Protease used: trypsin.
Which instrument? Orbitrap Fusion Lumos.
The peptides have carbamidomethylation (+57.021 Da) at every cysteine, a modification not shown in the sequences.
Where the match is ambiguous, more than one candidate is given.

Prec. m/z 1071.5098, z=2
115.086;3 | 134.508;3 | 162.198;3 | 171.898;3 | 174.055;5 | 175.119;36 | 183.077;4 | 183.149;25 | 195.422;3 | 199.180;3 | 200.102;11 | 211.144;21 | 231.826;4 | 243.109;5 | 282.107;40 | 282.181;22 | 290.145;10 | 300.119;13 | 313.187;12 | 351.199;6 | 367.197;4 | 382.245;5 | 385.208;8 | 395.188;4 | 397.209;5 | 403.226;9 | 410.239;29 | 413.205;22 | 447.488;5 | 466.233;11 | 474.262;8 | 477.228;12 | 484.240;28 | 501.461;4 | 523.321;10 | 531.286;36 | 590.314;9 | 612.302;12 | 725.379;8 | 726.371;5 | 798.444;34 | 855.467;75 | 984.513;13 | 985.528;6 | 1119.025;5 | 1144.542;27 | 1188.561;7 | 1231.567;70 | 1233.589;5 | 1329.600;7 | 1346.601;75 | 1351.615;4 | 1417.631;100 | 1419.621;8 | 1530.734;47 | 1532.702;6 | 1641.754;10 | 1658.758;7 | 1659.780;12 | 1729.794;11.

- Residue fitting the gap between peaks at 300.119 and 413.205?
  The residue mass of leucine or isoleucine (L/I) is 113.084, which matches the gap of 113.086.

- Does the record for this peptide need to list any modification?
  No.

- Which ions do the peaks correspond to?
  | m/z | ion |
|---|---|
| 1417.631 | y14 |
| 1346.601 | y13 |
| 855.467 | y9 |
| 1231.567 | y12 |
| 1530.734 | y15 |
| 282.107 | b3-H2O |
| 531.286 | y5 |
| 175.119 | y1 |
| 798.444 | y8 |
| 410.239 | internal-PLAQ |
| 484.240 | b5 |
| 1144.542 | y11 |
| 183.149 | internal-PL-CO |
| 282.181 | internal-PLA |
| 413.205 | b4 |
| 211.144 | internal-PL |
| 984.513 | y10 |
| 300.119 | b3 |
| 612.302 | b6 |
| 313.187 | internal-LAQ |
| 466.233 | b5-H2O |
| 200.102 | internal-AQ |
| 1729.794 | y17 |
| 523.321 | internal-PLAQL |
| 290.145 | y2 |
| 1641.754 | y16-NH3 |
| 403.226 | y3 |
| 474.262 | y4 |
| 385.208 | a4 |
| 725.379 | b7 |
| 1658.758 | y16 |
| 395.188 | b4-H2O |

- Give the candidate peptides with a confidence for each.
  DSPLAQLADSCEGPGLGALDR (99%)

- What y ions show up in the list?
  y1, y2, y3, y4, y5, y8, y9, y10, y11, y12, y13, y14, y15, y16 and y17.

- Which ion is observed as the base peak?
  Identity of m/z 1417.631: y14 - the last 14 residues (ADSCEGPGLGALDR), charge 1+.